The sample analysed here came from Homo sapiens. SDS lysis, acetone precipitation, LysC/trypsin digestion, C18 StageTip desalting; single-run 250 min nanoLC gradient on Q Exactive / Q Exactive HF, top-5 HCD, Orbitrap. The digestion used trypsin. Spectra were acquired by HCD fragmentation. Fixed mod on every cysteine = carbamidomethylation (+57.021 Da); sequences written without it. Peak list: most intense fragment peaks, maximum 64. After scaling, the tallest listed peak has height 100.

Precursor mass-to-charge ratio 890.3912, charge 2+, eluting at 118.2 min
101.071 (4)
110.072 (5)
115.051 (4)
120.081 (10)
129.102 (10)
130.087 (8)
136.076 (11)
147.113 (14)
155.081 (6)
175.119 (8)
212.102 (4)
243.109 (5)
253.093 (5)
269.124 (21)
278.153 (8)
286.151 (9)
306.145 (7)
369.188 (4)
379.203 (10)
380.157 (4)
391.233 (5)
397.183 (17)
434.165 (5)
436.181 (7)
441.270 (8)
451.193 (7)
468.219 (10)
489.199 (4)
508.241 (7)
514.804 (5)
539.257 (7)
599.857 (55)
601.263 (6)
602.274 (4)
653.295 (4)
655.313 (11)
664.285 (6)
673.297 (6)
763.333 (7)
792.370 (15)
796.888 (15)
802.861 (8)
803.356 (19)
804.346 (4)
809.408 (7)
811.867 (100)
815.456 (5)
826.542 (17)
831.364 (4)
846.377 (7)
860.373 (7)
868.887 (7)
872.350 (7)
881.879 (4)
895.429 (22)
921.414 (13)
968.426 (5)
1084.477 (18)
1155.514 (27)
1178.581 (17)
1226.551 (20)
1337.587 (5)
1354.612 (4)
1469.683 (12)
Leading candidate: (carb)-NPGNQAAYEHFETMK, confident, 99%
Modifications: carbamylation on the N-terminus; Molecular formula: C76H110N22O26S; Precursor mass error: -0.2 ppm; Protein match: Vinculin (VCL, P18206); Residues: 685-699; Neutral mass: 1778.768 Da; Residues whose order the peaks leave open: G3-N4
Identified fragments:
y1 147.11
y2 278.15
y3 379.20
y4 508.24
y5 655.31
y6 792.37
y7 921.41
y8 1084.48
y9 1155.51
y10 1226.55
y11 1354.61
y13^2 763.33
y14^2 811.87
y1-H2O 129.10
y1-NH3 130.09
y11-NH3 1337.59
y14-H2O^2 802.86
y14-NH3^2 803.36
prec-NH3^2 881.88
PG internal 155.08
NQ internal 243.11
PGN internal 269.12
AAY internal 306.15
PGNQ internal 397.18
PGNQA internal 468.22
PGNQAA internal 539.26
immonium Q 101.07
immonium H 110.07
immonium F 120.08
immonium Y 136.08